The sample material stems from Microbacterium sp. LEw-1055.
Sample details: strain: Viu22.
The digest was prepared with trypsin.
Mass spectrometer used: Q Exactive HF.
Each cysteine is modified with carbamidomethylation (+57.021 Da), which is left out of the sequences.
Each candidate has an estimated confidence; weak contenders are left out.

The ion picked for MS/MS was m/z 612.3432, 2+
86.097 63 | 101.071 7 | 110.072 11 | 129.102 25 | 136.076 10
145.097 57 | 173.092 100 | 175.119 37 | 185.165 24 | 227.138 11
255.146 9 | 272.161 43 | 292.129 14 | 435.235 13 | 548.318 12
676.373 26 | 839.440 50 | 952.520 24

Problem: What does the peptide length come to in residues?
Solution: It contains 10 residues.

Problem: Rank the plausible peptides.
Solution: TAVIYQIYPR (prob. 99%)

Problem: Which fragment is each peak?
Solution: imm L/I = 86.10, imm Q = 101.07, imm Y = 136.08, a2 = 145.10, b2 = 173.09, y1 = 175.12, y2-NH3 = 255.15, b3 = 272.16, int(YQ) = 292.13, y3 = 435.24, b5 = 548.32, b6 = 676.37, y6 = 839.44, b8 = 952.52

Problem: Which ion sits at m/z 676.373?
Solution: Identity of m/z 676.373: b6 - the first 6 residues (TAVIYQ), charge 1+.

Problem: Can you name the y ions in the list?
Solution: y1, y3 and y6.

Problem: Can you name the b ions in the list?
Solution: b2, b3, b5, b6 and b8.